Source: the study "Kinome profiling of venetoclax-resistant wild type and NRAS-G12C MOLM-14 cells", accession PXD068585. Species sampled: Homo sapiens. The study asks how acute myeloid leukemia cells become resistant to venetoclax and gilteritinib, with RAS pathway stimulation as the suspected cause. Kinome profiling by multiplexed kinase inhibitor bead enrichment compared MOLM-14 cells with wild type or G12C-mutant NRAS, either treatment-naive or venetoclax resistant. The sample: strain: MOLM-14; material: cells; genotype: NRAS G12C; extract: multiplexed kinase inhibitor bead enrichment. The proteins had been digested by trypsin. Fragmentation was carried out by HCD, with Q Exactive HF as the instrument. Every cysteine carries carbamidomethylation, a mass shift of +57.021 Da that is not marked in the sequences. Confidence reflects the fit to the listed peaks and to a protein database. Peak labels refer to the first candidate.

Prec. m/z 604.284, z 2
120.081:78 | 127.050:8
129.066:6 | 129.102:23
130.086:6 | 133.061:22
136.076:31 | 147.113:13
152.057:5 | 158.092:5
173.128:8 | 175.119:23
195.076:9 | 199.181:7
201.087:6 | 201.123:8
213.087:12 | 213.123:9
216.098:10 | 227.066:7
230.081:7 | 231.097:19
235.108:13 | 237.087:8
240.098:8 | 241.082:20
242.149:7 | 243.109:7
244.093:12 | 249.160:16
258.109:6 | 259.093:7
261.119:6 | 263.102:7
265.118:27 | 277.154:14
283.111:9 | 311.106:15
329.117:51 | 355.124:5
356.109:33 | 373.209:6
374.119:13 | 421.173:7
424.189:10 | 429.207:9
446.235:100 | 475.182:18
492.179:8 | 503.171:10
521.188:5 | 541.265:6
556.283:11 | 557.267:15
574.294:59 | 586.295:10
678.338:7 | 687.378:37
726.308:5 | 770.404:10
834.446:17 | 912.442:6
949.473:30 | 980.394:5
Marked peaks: 120.081 = imm(F), 158.092 = y1-NH3, 175.119 = y1, 231.097 = a2, 235.108 = internal DF-CO, 241.082 = b2-H2O, 242.149 = internal IQ, 259.093 = b2, 263.102 = internal DF, 356.109 = b3-H2O, 374.119 = b3, 429.207 = y4-NH3, 446.235 = y4, 521.188 = b4, 556.283 = y5-H2O, 557.267 = y5-NH3, 574.294 = y5, 687.378 = y6, 834.446 = y7, 949.473 = y8
Plausible peptides: {"EEDFIQPSSR": "99%"}
Modified residues: none | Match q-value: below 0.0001 | Protein: Protein-tyrosine kinase 2-beta (PTK2B, Q14289) | Protein positions: 781-790 | Residues whose order the peaks leave open: P7-S9